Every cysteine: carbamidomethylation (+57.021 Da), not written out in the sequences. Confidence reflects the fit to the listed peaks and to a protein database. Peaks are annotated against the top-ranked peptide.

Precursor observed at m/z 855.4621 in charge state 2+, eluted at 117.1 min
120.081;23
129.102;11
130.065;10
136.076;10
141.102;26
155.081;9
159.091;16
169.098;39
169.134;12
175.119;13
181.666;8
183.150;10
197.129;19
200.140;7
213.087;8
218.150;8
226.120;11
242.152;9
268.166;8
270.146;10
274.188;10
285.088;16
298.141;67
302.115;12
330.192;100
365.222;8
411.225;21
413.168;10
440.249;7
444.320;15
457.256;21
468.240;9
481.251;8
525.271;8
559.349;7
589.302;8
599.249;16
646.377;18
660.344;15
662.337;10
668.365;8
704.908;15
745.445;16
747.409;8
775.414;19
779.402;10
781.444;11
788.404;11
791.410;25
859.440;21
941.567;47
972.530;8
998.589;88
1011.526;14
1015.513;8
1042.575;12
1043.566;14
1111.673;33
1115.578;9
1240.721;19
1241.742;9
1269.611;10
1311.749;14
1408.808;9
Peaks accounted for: 218.150 [y2+] | 444.320 [y4+] | 559.349 [y5+] | 646.377 [y6+] | 745.445 [y7+] | 941.567 [y9+] | 998.589 [y10+] | 1111.673 [y11+] | 1240.721 [y12+] | 1311.749 [y13+] | 1408.808 [y14+] | 704.908 [y14++] | 302.115 [b2+] | 599.249 [b5+] | 129.102 [y1-H2O+] | 200.140 [y2-H2O+] | 268.166 [internal LGP] | 298.141 [internal PAE] | 411.225 [internal PAEL] | 413.168 [internal DPAE] | 159.091 [Imm-W]
Possible identities: {"WDPAELGPVVSDLLAK": "firm, 99%"}
PTMs: none
Mass error: +3.5 ppm
Bonds covered: 11 of 15
Taxon: Mycobacterium tuberculosis

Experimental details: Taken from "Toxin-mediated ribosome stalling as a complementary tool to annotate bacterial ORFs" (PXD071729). Sample organism: Mycobacterium tuberculosis H37Rv. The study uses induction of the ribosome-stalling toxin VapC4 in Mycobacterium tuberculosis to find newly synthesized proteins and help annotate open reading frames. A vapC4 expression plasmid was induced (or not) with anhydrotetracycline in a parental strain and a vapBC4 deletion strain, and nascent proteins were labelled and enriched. Digestion was done with trypsin. These spectra were measured on Orbitrap Eclipse.